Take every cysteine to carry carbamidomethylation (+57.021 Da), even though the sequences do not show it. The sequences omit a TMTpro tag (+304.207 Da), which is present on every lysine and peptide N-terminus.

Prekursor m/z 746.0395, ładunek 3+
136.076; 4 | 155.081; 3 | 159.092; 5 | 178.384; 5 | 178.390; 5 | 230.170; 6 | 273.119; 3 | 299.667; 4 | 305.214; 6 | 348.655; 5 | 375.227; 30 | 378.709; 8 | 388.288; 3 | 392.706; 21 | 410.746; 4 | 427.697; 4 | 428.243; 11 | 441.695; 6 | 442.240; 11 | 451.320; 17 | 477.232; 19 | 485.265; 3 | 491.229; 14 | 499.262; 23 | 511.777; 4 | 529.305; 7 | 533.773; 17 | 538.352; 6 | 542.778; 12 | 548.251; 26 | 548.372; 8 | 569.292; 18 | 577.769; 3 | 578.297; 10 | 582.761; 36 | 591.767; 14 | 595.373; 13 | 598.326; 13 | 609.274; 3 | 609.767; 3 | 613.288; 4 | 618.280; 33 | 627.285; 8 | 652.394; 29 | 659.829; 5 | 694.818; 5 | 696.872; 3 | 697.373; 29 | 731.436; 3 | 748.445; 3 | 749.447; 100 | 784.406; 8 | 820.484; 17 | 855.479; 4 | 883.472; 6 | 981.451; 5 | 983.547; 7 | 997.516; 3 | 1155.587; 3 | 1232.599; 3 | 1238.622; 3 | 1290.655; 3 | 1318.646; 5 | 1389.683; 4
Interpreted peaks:
451.32,y1
538.35,y2
595.37,y3
652.39,y4
749.45,y5
375.23,y5(2+)
820.48,y6
410.75,y6(2+)
983.55,y7
529.31,b2
348.66,b3(2+)
441.70,b4(2+)
981.45,b5
491.23,b5(2+)
548.25,b6(2+)
591.77,b7(2+)
627.29,b8(2+)
731.44,y5-H2O
1238.62,y10-NH3
598.33,b3-H3PO4
299.67,b3-H3PO4(2+)
784.41,b4-H3PO4
392.71,b4-H3PO4(2+)
883.47,b5-H3PO4
442.24,b5-H3PO4(2+)
997.52,b6-H3PO4
499.26,b6-H3PO4(2+)
542.78,b7-H3PO4(2+)
582.76,b7-H2O(2+)
1155.59,b8-H3PO4
578.30,b8-H3PO4(2+)
618.28,b8-H2O(2+)
1318.65,b9-H3PO4
659.83,b9-H3PO4(2+)
1389.68,b10-H3PO4
155.08,internal-PG
273.12,internal-NSA
136.08,Imm-Y
159.09,Imm-W
305.21,whole tag
What it could be:
* SHS[+79.9663]WVNSAYAPGGSK 65%
* S[+79.9663]HSWVNSAYAPGGSK 35%
The fragments leave the site open.
Neutral mass: 2235.097 Da

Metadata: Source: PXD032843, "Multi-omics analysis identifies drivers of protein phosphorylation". Sample organism: Mus musculus. Protease for the digest: trypsin. How were the ions fragmented? By HCD.